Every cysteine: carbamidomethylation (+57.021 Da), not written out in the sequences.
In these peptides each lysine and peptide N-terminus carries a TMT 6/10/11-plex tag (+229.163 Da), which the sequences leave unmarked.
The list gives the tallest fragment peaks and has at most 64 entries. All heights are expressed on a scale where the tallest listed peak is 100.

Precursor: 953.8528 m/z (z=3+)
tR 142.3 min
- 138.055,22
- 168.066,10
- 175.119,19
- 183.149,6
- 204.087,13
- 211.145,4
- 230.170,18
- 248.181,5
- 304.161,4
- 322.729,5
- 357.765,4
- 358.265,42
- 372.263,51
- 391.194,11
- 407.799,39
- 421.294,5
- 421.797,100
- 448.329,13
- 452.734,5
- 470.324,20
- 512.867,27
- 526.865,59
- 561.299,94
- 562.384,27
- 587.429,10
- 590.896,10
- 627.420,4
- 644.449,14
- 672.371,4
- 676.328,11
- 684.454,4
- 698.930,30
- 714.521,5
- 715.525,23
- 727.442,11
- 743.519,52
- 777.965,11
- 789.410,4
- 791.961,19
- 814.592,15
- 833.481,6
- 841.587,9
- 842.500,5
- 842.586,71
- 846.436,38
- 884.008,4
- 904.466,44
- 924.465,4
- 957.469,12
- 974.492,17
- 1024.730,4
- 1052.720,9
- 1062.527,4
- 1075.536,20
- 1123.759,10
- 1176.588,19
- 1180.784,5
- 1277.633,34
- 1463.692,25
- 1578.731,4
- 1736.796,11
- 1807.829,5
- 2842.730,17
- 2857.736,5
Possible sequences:
1. KGVVPLAGTDGETTTQGLDGLSER (prob. 99%)
Mods: only the fixed ones; Error: -0.9 ppm; Protein match: Fructose-bisphosphate aldolase C (ALDOC, P09972); Location: 111-134; Precursor neutral mass: 2858.537 Da; Residues whose order the peaks leave open: G20-L21
Interpreted peaks:
mz,ion
175.119,y1
304.161,y2
391.194,y3
561.299,y5
676.328,y6
789.410,y7
846.436,y8
974.492,y9
1075.536,y10
1176.588,y11
1277.633,y12
1463.692,y14
1578.731,y15
1736.796,y17
1807.829,y18
587.429,b1
644.449,b2
322.729,b2 2+
743.519,b3
372.263,b3 2+
842.586,b4
421.797,b4 2+
470.324,b5 2+
1052.720,b6
526.865,b6 2+
1123.759,b7
562.384,b7 2+
1180.784,b8
590.896,b8 2+
698.930,b10 2+
727.442,b11 2+
791.961,b12 2+
957.469,y9-NH3
627.420,b2-NH3
833.481,b13-H2O 2+
884.008,b14-H2O 2+
715.525,a3
814.592,a4
1024.730,a6
183.149,internal PL-CO
211.145,internal PL
230.170,cleaved tag

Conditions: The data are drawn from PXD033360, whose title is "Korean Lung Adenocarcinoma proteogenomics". Sample from Homo sapiens. Sample conditions: material: lung tissue; clinical group: never-smoker lung adenocarcinoma without EGFR or ALK alteration; extract: tryptic peptides, high-pH reversed-phase fraction, global proteome; fraction: 21. Cleavage enzyme: trypsin. The instrument was Q Exactive, and the fragmentation method was HCD.